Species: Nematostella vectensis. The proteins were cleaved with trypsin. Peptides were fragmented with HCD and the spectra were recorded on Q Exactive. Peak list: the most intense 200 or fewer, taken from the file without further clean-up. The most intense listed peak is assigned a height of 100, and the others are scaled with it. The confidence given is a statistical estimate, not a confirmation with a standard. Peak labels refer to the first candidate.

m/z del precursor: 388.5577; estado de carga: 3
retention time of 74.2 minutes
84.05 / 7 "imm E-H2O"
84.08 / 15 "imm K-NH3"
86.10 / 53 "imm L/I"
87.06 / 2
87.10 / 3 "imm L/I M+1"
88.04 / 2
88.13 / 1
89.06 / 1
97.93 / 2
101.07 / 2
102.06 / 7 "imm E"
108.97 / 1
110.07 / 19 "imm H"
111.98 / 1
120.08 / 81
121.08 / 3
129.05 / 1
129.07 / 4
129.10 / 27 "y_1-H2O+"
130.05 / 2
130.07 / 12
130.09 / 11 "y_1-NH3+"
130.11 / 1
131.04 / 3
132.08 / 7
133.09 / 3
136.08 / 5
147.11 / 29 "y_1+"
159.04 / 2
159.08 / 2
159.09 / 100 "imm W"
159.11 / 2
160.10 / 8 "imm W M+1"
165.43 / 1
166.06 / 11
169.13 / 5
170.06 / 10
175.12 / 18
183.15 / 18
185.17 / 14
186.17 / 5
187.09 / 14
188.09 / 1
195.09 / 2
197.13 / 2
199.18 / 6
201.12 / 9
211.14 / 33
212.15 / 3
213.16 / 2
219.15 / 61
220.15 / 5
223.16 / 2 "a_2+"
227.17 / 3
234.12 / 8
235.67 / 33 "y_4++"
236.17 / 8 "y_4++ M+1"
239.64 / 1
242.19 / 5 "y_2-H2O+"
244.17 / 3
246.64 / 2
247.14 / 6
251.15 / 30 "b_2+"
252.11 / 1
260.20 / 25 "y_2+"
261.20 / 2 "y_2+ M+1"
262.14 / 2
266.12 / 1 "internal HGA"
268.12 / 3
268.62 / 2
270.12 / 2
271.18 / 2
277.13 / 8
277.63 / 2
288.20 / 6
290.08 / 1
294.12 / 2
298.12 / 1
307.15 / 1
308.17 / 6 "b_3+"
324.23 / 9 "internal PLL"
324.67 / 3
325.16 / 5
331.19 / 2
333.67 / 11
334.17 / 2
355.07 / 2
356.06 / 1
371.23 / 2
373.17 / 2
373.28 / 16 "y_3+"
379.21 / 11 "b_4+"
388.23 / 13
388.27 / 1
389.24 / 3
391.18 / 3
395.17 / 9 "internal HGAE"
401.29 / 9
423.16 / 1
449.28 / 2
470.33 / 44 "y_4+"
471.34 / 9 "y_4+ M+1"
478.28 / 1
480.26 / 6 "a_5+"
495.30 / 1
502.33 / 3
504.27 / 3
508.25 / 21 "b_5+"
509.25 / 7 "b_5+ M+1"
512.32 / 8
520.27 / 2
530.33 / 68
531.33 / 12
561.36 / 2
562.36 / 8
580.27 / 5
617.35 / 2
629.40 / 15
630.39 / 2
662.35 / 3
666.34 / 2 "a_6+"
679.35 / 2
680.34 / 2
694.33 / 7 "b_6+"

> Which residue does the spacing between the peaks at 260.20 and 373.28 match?
The match is leucine or isoleucine (L/I): gap 113.08, residue mass 113.08.

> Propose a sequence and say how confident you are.
1. IHGAEWPLLK: 0.99